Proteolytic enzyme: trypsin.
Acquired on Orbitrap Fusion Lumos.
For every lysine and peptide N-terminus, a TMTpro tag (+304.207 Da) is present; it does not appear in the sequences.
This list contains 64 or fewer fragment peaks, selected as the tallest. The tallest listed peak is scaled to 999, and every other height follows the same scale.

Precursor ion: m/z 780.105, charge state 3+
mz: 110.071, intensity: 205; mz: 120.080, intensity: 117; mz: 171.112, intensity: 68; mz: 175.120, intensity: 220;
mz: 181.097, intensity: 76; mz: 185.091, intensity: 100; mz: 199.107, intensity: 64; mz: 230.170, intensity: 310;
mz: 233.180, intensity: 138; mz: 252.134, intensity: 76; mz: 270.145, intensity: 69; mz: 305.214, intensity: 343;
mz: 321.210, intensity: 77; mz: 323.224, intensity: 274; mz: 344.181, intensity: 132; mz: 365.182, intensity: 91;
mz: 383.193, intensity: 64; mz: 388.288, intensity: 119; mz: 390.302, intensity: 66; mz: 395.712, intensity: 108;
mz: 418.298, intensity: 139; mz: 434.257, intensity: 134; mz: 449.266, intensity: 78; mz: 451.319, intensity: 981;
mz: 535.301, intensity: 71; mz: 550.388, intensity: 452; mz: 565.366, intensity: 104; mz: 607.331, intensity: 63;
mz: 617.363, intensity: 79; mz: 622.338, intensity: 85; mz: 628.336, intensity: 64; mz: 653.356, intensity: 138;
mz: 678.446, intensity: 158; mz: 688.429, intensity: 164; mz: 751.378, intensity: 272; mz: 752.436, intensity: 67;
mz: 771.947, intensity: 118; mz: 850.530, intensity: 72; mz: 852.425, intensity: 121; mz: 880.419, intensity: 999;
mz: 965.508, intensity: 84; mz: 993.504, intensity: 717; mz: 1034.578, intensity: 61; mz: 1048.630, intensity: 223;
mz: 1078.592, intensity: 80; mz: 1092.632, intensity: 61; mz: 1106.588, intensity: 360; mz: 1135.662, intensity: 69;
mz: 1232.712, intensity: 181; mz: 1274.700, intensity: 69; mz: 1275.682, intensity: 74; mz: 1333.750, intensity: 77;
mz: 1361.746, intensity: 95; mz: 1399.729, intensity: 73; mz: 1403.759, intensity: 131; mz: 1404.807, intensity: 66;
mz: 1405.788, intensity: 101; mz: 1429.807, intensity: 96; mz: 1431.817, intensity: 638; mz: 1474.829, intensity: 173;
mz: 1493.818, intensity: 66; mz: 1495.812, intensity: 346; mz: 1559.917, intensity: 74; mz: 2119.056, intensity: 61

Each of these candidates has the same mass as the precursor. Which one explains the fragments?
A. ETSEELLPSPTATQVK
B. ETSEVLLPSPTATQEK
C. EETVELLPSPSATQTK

A
Per candidate, the matched b and y ions number 14 for A, 6 for B and 3 for C.

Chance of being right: 99%
Peaks accounted for:
* 171.112 = internal PT-CO
* 181.097 = internal PT-H2O
* 185.091 = internal PS
* 199.107 = internal PT
* 252.134 = internal PTA-H2O
* 270.145 = internal PTA
* 305.214 = cleaved tag
* 383.193 = internal PSPT
* 434.257 = b1
* 451.319 = y1
* 535.301 = b2
* 550.388 = y2
* 622.338 = b3
* 678.446 = y3
* 751.378 = b4
* 850.530 = y5
* 852.425 = a5
* 880.419 = b5
* 965.508 = a6
* 993.504 = b6
* 1048.630 = y7
* 1078.592 = a7
* 1106.588 = b7
* 1135.662 = y8
* 1232.712 = y9